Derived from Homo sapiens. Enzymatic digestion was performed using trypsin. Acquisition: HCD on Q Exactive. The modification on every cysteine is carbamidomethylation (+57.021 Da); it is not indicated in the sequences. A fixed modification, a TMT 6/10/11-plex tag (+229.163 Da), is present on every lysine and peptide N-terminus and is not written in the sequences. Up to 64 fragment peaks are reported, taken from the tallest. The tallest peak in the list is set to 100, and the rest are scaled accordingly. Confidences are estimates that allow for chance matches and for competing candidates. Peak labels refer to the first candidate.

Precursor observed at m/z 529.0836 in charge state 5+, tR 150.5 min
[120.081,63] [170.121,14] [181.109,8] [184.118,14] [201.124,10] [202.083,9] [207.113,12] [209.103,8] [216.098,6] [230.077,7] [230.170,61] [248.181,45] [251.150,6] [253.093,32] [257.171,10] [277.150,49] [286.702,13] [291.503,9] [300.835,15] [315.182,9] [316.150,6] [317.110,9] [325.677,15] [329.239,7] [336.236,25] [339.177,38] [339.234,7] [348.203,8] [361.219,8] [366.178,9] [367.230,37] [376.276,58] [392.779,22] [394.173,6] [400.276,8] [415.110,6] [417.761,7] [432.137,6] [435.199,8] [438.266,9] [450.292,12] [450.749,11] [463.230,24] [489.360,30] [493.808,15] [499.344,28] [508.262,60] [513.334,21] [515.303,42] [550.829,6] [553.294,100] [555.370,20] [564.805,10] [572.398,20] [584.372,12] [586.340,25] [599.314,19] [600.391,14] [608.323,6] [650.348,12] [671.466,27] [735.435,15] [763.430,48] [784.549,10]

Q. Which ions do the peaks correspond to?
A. y1 +K 376.276 | y2 +L 489.360 | b1 +H 367.230 | b1++ 184.118 | b2 +A 438.266 | b3 +D 553.294 | b3++ 277.150 | b4 +P 650.348 | b4++ 325.677 | b5 +L 763.430 | b6++ +H 450.749 | b6+++ 300.835 | b7++ +D 508.262 | b7+++ 339.177 | b8++ +L 564.805 | b9++ +S 608.323 | y3-CH4SO 572.398 | y4-CH4SO 671.466 | y5-CH4SO 784.549 | b9-H2O++ 599.314 | a1 339.234 | a5 735.435 | LS internal 201.124 | NS internal 202.083 | DN internal 230.077 | LH internal 251.150 | HD internal 253.093 | DLS internal 316.150 | DNS internal 317.110 | PLH internal 348.203 | LHD internal 366.178 | DNSD internal 432.137 | DPLH internal 463.230 | immonium F 120.081 | intact tag 230.170

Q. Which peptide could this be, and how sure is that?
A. HADPLHDLSFDNSDLVM(+15.99)LK
Conf.: strong, 90%
Runners-up: nothing close

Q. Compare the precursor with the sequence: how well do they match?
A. The mass error is +7.3 ppm, as the calculated m/z is 529.0797.

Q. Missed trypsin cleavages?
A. No site was missed.

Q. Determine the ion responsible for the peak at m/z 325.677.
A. m/z 325.677 represents b4++, namely the first 4 residues (HADP), charge 2+.

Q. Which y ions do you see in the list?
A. y1 and y2.